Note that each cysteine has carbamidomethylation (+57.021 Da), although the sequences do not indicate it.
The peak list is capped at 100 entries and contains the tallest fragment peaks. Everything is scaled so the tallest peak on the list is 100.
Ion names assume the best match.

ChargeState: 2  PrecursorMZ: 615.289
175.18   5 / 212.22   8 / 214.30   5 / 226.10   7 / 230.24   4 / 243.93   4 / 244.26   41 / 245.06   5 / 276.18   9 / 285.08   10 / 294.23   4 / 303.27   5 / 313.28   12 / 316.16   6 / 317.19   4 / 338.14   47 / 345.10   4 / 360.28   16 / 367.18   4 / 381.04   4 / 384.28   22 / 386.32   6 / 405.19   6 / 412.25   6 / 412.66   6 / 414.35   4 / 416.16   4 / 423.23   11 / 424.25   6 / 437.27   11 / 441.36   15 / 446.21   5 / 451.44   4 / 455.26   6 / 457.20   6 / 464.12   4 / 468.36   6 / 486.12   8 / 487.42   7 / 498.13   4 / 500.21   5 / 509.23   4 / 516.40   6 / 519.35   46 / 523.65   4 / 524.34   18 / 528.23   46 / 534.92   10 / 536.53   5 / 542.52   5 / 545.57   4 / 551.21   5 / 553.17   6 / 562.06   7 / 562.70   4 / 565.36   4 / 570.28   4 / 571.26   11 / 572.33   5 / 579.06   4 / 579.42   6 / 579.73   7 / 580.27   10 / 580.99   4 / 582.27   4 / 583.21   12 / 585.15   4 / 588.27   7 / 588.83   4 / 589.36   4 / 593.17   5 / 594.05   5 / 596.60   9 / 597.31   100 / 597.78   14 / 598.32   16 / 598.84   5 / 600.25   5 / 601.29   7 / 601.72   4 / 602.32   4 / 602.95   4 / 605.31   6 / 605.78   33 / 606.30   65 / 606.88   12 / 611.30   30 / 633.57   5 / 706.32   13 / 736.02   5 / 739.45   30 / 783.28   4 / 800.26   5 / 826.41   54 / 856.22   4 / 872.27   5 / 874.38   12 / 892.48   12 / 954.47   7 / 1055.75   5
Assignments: y2 (338.14), y3 (437.27), y4 (524.34), y5 (611.30), y6 (739.45), y7 (826.41), y8 (954.47), y9++ (528.23), b3 (276.18), b7 (706.32), b9 (892.48), y9-H2O++ (519.35), b6-H2O (601.29), b9-H2O (874.38), prec-H2O++ (606.30)
Top candidate: SSTQSQSSVYR (confidence 99%)
Calculated monoisotopic mass: 1228.5684 Da | Matched intensity: 37% | Backbone bonds with an ion: 8 of 10 | Residues the ladder does not order: Y10-R11

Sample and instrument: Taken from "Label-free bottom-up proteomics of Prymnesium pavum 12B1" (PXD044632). Taxon: Prymnesium parvum. Conditions of this sample: strain: 12B1; material: lyophilized cell pellet; extract: tryptic peptides (urea/SDS lysate). Cleaved with trypsin. Spectra were recorded on Orbitrap Fusion using CID fragmentation. Fragment masses are of low resolution, good to about 0.5 m/z.